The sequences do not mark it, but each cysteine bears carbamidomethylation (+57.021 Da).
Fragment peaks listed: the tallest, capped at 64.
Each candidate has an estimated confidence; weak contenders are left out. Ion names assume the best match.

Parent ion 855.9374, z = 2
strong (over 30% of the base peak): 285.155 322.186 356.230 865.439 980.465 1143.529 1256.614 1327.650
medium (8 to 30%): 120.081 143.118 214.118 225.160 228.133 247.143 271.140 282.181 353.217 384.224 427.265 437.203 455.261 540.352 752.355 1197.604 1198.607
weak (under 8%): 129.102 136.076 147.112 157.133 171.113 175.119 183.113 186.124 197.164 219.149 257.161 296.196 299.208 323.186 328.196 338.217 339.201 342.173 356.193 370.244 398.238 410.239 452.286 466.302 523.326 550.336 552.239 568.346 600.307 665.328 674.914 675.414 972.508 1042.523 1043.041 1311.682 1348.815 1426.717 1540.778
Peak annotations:
- Imm-F, 120.081
- Imm-Y, 136.076
- a(2), 143.118
- b(2), 171.113
- y(1), 175.119
- internal GGV, 214.118
- b(3), 228.133
- a(4), 257.161
- b(4), 285.155
- y(2), 322.186
- a(5), 356.230
- b(5), 384.224
- a(6), 427.265
- b(6), 455.261
- a(7), 540.352
- b(7)-H2O, 550.336
- y(4), 552.239
- b(7), 568.346
- y(5), 665.328
- y(6), 752.355
- y(7), 865.439
- y(8), 980.465
- y(9), 1143.529
- y(10), 1256.614
- y(11), 1327.650
- y(12), 1426.717
Proposed peptide: GLGGVAIYDLSLDDFR
Probability: 99%
Formula: C77H119N19O25
Theoretical neutral mass: 1709.8625 Da
Precursor mass error: -1.3 ppm
Matched intensity: 71%
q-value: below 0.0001
Observed mass: 1709.860 Da

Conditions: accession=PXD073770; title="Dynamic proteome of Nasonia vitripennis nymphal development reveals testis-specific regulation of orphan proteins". Sampled organism(s): Nasonia vitripennis. The peptides come from proteins digested with trypsin. Analysis was carried out on Q Exactive HF.